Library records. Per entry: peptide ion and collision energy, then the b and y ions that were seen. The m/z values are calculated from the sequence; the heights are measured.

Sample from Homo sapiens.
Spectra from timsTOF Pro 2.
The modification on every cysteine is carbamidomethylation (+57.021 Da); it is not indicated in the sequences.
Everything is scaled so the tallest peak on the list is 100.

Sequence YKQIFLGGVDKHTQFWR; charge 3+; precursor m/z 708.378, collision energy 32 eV
292.166 29 b2
420.224 24 b3
501.767 49 y7++
508.267 63 y3
533.308 22 b4
559.281 13 y8++
636.325 65 y4
665.836 50 y11++
680.377 56 b5
722.378 100 y12++
737.373 88 y5
793.461 41 b6
795.912 23 y13++
852.454 53 y14++
874.432 23 y6
916.484 82 y15++
1117.554 46 y8
1121.599 60 b10
1330.665 11 y11

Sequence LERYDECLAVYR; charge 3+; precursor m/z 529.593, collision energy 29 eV
338.182 14 y2
399.235 35 b3
437.251 45 y3
508.288 100 y4
562.298 8 b4
621.372 35 y5
672.822 59 y10++
677.325 9 b5
737.343 34 y11++
781.403 24 y6
806.368 36 b6
966.399 25 b7
1079.483 8 b8
1150.520 14 b9

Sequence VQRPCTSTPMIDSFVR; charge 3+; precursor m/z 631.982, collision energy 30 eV
384.235 61 b3
415.203 37 b7++
465.727 82 b8++
482.750 23 y8++
508.288 22 y4
623.315 100 y5
736.399 59 y6
867.439 11 y7
897.935 10 y15++
930.446 22 b8
964.492 53 y8
1158.539 10 b10

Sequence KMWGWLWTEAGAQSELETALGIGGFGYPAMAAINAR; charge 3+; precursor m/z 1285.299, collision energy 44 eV
246.156 14 y2
473.283 72 y4
689.323 13 b5
754.888 64 y15++
783.398 19 y16++
875.459 73 y18++
914.488 26 y9
988.486 42 b7
1052.994 50 b18++
1088.512 68 b19++
1134.572 77 y11
1173.565 13 b21++
1218.576 13 b9
1230.107 31 b22++
1287.128 100 b24++
1338.662 55 y13
1360.662 47 b25++
1395.684 33 y14
1470.705 18 b27++
1583.287 42 y31++

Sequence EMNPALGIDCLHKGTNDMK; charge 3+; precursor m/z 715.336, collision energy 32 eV
261.090 46 b2
278.153 42 y2
375.133 51 b3
393.180 28 y3
472.186 23 b4
507.223 19 y4
543.223 24 b5
602.284 73 y10++
608.271 8 y5
656.307 29 b6
659.798 95 y11++
665.292 17 y6
713.329 7 b7
716.340 48 y12++
744.850 72 y13++
793.387 51 y7
801.392 39 y14++
826.413 34 b8
836.911 32 y15++
885.437 100 y16++
930.446 7 y8
933.927 10 b17++
942.459 34 y17++
999.448 8 b18++
1043.530 7 y9
1203.561 7 y10
1488.693 20 y13
1601.777 7 y14
1672.815 18 y15

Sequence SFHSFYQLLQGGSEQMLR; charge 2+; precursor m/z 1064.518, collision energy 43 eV
419.243 14 y3
459.199 39 b4
547.302 16 y4
606.267 66 b5
676.345 15 y5
769.330 39 b6
877.420 66 y8
897.389 39 b7
1005.478 66 y9
1010.473 31 b8
1118.562 68 y10
1123.557 70 b9
1231.646 47 y11
1251.616 100 b10
1359.705 18 y12
1581.733 77 b14
1669.837 39 y14

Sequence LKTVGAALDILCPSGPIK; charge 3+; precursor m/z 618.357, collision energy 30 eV
260.197 12 y2
357.250 11 y3
414.271 32 y4
435.258 11 b9++
499.324 30 b5
501.303 44 y5
570.361 31 b6
598.356 72 y6
641.398 27 b7
754.482 11 b8
758.387 41 y7
869.509 36 b9
870.490 100 y17++
871.471 56 y8
982.593 57 b10
984.555 51 y9
1095.677 69 b11
1099.582 11 y10

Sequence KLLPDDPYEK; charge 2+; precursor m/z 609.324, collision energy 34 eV
355.270 78 b3
536.271 52 y4
651.298 29 y5
682.377 100 b6
766.325 34 y6
863.378 28 y7
976.462 12 y8
1089.546 26 y9

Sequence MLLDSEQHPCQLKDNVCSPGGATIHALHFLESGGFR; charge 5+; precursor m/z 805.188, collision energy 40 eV
245.132 37 b2
322.187 69 y2
358.216 33 b3
379.209 38 y3
436.230 11 y4
473.243 14 b4
523.262 39 y5
525.262 56 y9++
617.322 11 y11++
652.305 48 y6
685.852 95 y12++
726.834 11 b12++
742.394 67 y13++
765.389 26 y7
792.918 21 y14++
828.436 23 y15++
885.458 24 y17++
912.457 84 y8
933.984 63 y18++
977.500 52 y19++
1049.516 100 y9
1057.516 46 y20++
1107.050 67 y21++
1162.600 40 y10
1233.637 12 y11
1339.577 13 b11
1370.696 74 y12
1483.781 53 y13

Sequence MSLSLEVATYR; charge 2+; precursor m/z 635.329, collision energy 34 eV
219.080 20 b2
332.164 33 b3
338.182 41 y2
439.230 45 y3
510.267 44 y4
609.336 33 y5
738.378 100 y6
851.462 31 y7
938.494 66 y8
1051.578 45 y9
1138.610 64 y10

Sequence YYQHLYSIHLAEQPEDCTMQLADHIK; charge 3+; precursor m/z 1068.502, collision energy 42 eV
512.283 68 y4
592.251 51 b4
603.291 11 b9++
695.351 10 b11++
823.902 78 b13++
936.949 78 b15++
943.425 43 y16++
994.463 11 b16++
1068.496 72 y18++
1068.515 59 b8
1190.522 45 b19++
1205.574 38 b9
1250.086 21 y21++
1306.628 23 y22++
1311.094 100 b21++
1331.608 23 y11
1557.704 38 y13

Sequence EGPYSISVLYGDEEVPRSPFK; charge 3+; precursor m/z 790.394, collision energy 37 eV
544.790 17 y9++
630.815 72 y11++
712.346 21 y12++
731.420 42 y6
734.336 14 b7
861.938 100 y15++
918.481 63 y16++
959.531 30 y8
961.997 77 y17++
1088.573 56 y9
1203.600 15 y10
1260.622 28 y11
1423.685 63 y12